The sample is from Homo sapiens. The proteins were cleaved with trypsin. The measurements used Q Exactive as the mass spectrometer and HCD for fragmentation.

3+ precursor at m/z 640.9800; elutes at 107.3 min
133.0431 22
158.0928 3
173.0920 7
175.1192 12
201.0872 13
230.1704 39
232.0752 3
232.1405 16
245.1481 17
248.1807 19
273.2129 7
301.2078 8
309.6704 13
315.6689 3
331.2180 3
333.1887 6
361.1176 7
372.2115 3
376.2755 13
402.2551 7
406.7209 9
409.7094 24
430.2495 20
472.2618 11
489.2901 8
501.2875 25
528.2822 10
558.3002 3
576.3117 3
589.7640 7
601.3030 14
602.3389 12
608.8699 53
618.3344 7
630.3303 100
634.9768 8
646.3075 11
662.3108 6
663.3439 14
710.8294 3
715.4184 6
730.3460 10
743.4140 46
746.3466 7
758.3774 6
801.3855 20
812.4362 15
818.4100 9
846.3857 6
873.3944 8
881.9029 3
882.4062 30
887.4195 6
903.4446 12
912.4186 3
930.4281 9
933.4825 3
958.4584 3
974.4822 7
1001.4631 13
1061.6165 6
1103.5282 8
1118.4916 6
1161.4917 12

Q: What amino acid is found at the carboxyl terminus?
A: Residue: arginine (R).

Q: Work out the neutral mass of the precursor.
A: Applying (m/z − 1.00728) × 3 yields 1919.918 Da.

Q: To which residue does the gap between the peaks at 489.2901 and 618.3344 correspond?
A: Subtraction gives 129.0443, which matches the residue mass of glutamate (E) (129.0426).

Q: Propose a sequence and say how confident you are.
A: [+229.1629]-AEAELC[+57.0215]AEAEETRGR
Conf.: confident

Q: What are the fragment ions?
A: 630.33: b4; 743.41: b5; 230.17: cleaved tag; 501.29: b3; 409.71: y7 2+; 133.04: imm(C(cam)); 430.25: b2; 801.39: y7-NH3; 245.15: y4 2+; 232.14: y2; 601.30: y5-NH3; 309.67: y5 2+; 1001.46: y9-NH3; 201.09: int(EA); 602.34: a4; 175.12: y1; 903.44: b6; 1161.49: y10-NH3; 472.26: y4-NH3; 646.31: y11 2+; 730.35: y6-NH3; 818.41: y7; 930.43: y8-NH3; 1103.53: b8; 301.21: b1; 489.29: y4; 634.98: parent-H2O 3+; 974.48: b7; 746.35: y13 2+; 402.26: a2; 173.09: int(EA-CO); 618.33: y5; 589.76: y10 2+; 273.21: a1; 361.12: int(C[+57.0215]AE); 715.42: a5; 232.08: int(C[+57.0215]A); 710.83: y12 2+; 158.09: y1-NH3

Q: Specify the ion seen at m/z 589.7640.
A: Peak m/z 589.7640 -> y10 2+: the last 10 residues (CAEAEETRGR), charge 2+.

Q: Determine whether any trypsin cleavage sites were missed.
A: 1, located after R13.

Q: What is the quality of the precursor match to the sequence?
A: Expected m/z 640.9809; deviation -1.5 ppm.